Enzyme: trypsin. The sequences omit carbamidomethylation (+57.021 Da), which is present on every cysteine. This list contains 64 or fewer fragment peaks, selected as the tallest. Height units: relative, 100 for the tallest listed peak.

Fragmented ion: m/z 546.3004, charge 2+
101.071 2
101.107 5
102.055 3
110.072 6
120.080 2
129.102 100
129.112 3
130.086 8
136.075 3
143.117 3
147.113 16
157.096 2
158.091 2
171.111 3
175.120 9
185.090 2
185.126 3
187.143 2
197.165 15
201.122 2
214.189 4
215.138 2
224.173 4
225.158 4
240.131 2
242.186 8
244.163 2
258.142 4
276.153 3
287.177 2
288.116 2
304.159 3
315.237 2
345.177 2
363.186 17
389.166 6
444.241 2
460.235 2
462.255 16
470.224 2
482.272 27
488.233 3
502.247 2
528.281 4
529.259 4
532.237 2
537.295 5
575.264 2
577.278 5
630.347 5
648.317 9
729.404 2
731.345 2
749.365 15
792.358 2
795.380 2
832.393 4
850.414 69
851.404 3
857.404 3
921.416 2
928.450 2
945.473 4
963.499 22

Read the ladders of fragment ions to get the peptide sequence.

A neutral mass of 1090.586 Da follows from the precursor at m/z 546.3004 with charge 2+.

y series, C-terminal end first, starting from the mass of water plus a proton (19.018):
y1 147.113: +128.095 = K
y2 276.153: +129.040 = E
y3 363.186: +87.033 = S
y4 462.255: +99.069 = V
y5 577.278: +115.023 = D
y6 648.317: +71.039 = A
y7 749.365: +101.048 = T
y8 850.414: +101.049 = T
y9 963.499: +113.085 = L/I
How far from the last y ion to MH+? 128.09 = K

Series: b; read from: N-terminus; start: a proton (1.007):
b2 242.186: +241.179 = possibly K + L/I
b? 630.347: +388.161 = a stretch that the mass alone does not identify
b? 729.404: +99.057 = V
b? 945.473: +216.069 = possibly D + T, or E + S
Going from the last b ion to the whole peptide (MH+ minus water): 128.11 = K

The match is the peptide KITTADVSEK. Its calculated mass is 1090.587 Da. The masses do not tell L from I, so that choice is not read from the ladders.

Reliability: 99%
Peak assignments: y(1)-H2O (129.102); y(8) (850.414); y(9) (963.499); y(3) (363.186); y(4) (462.255); y(1) (147.113); y(7) (749.365); y(6) (648.317); b(2) (242.186); y(1)-NH3 (130.086); int TTAD (389.166); parent-H2O^2 (537.295); b(6) (630.347); y(5) (577.278); a(1) (101.107); y(2)-H2O (258.142); y(8)-H2O (832.393); b(2)-H2O (224.173); b(2)-NH3 (225.158); b(9) (945.473); a(2) (214.189); y(2) (276.153); E immonium (102.055); int IT-CO (187.143); int IT (215.138); b(7) (729.404); y(4)-H2O (444.241); b(9)-NH3 (928.450); y(7)-H2O (731.345); a(3) (315.237); y(3)-H2O (345.177); int TAD (288.116)